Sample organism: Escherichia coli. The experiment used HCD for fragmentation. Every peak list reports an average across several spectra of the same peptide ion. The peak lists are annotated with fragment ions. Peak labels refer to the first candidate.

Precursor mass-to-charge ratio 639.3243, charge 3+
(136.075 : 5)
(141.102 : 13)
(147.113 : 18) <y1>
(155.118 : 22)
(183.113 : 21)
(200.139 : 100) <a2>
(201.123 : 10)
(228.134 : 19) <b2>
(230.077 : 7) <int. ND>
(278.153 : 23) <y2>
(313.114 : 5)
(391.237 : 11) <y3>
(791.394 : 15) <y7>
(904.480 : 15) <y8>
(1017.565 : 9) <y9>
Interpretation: NINDTFGHLLGDEVLMK
Match probability: 0.90
PTMs: none; Intensity explained: 74%; Protein match: Probable diguanylate cyclase DgcI (dgcI, P75801); Position in protein: 333-349; Residues whose order the peaks leave open: N1-I2, N3-H8, G11-V14